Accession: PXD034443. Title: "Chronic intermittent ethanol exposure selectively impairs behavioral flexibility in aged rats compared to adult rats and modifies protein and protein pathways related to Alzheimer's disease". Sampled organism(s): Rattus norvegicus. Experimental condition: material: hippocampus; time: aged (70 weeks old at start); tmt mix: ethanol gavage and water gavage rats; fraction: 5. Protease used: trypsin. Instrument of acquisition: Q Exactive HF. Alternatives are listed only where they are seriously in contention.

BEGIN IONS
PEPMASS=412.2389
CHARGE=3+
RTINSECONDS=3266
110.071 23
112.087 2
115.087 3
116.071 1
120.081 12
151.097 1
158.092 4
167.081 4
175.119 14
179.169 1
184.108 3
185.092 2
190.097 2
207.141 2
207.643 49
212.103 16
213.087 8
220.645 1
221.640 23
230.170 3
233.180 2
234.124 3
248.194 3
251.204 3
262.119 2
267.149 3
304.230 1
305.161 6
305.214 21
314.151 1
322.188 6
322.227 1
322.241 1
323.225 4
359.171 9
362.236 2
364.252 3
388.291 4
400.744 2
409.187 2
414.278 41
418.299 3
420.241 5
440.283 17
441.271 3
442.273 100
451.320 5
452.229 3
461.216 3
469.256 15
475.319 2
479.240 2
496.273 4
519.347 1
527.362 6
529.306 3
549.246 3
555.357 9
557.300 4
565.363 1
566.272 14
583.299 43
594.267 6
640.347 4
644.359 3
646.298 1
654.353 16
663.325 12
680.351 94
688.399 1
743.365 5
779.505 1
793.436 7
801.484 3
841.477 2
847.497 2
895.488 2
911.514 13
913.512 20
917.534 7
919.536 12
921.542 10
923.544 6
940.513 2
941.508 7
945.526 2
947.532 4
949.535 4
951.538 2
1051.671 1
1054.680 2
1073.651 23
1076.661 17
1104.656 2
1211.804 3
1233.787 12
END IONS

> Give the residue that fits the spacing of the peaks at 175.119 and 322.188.
The spacing of 147.069 matches phenylalanine (F), whose residue mass is 147.068.

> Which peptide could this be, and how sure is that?
(+304.21)-HLPNFFR
Probability: 0.99
Close rivals: none found

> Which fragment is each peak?
110.071 = Imm-H, 112.087 = Imm-R-NH3, 120.081 = Imm-F, 158.092 = y1-NH3, 175.119 = y1, 184.108 = int(PN-CO), 212.103 = int(PN), 221.640 = b1^2, 234.124 = int(NF-CO), 262.119 = int(NF), 305.161 = y2-NH3, 305.214 = tag ion, 322.188 = y2, 359.171 = int(PNF), 409.187 = int(NFF), 414.278 = a1, 442.273 = b1, 452.229 = y3-NH3, 469.256 = y3, 527.362 = a2, 555.357 = b2, 566.272 = y4-NH3, 583.299 = y4, 663.325 = y5-NH3, 680.351 = y5, 793.436 = y6

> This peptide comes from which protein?
tRNA (guanine-N(7)-)-methyltransferase (Mettl1, M0R637), residues 138 to 144.